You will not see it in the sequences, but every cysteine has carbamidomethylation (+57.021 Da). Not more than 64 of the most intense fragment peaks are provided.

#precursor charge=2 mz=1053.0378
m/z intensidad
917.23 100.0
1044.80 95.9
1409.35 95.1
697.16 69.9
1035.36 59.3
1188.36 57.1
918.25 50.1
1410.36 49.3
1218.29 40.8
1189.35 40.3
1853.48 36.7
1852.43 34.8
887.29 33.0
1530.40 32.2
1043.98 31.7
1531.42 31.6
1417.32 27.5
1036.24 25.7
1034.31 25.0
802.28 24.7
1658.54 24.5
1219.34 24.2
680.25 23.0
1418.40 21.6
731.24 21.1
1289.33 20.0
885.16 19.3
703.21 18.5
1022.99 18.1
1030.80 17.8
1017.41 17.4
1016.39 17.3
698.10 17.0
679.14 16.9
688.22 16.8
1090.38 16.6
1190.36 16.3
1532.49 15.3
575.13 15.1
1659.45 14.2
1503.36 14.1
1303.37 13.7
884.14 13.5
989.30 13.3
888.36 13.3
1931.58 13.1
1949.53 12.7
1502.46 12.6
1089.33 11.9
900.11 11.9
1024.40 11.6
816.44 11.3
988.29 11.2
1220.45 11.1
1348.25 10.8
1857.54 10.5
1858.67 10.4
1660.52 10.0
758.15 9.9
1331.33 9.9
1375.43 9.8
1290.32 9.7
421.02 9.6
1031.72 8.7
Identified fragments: 575.13 (y5), 688.22 (y6), 887.29 (y8), 1016.39 (y9), 1188.36 (y11), 1303.37 (y12), 421.02 (b3), 731.24 (b6), 802.28 (b7), 917.23 (b8), 988.29 (b9), 1089.33 (b10), 1218.29 (b11), 1289.33 (b12), 1417.32 (b13), 1530.40 (b14), 1658.54 (b15), 1857.54 (b17), 900.11 (b8-NH3), 703.21 (a6), 1043.98 (prec-H2O++), 1044.80 (prec-NH3++), 888.36 (y8 isotope), 918.25 (b8 isotope), 1189.35 (y11 isotope), 1219.34 (b11 isotope), 1290.32 (b12 isotope), 1418.40 (b13 isotope), 1531.42 (b14 isotope), 1659.45 (b15 isotope), 1858.67 (b17 isotope)
Candidate sequences:
1) RYTPNVADATEAQIQQATK [firm, 99%]
Modifications: none | Error: +2.9 ppm | Cleavages seen: 12 of 18 | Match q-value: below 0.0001 | Protein's organism: Escherichia coli | Residues whose order the peaks leave open: R1-T3, P4-V6, Q16-A17, T18-K19

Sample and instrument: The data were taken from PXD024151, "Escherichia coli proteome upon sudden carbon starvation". The analysed material came from Escherichia coli. Sample details: material: cells. Digest: trypsin. Instrument: LTQ Orbitrap Elite, CID. The fragment scans are low resolution (about ±0.5 m/z).